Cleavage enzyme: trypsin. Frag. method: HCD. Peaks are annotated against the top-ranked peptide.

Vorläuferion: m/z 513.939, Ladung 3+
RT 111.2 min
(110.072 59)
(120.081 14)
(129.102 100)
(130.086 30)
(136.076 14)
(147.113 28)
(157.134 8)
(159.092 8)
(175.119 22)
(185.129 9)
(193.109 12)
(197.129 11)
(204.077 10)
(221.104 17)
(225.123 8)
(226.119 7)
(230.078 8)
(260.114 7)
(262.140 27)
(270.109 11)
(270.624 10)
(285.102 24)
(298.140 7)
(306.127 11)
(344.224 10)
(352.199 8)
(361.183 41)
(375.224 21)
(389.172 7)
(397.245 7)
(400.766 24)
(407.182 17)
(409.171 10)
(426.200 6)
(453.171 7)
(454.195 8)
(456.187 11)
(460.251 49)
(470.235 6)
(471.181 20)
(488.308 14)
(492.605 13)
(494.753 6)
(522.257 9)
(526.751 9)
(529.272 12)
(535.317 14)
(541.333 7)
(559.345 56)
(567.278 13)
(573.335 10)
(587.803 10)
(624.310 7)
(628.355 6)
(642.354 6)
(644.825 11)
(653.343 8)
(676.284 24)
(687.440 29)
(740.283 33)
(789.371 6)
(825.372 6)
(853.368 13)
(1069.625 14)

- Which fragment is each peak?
  y1 (147.113) | y2 (262.140) | y3 (375.224) | y4 (488.308) | y5 (559.345) | y6 (687.440) | y6^2 (344.224) | y7^2 (400.766) | y10 (1069.625) | y10^2 (535.317) | y11^2 (628.355) | b2 (285.102) | b3 (471.181) | b6 (740.283) | b7 (853.368) | b9^2 (526.751) | y1-18 (129.102) | y1-17 (130.086) | y5-18 (541.333) | b2-64 (221.104) | b3-64 (407.182) | b3-18 (453.171) | b6-64 (676.284) | b7-64 (789.371) | a7 (825.372) | prec-64^3 (492.605) | internal-AI-28 (157.134) | internal-AI (185.129) | internal-PGD (270.109) | internal-WPGD (456.187) | H immonium (110.072) | W immonium (159.092)

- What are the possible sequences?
  HM[Oxidation]WPGDIKAILDK
Match probability: 99%

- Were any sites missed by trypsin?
  missed=1; after K8.

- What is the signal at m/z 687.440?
  mz=687.440; ion=y6; description=the last 6 residues (KAILDK), charge 1+

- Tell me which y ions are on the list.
  y1, y2, y3, y4, y5, y6, y7, y10 and y11.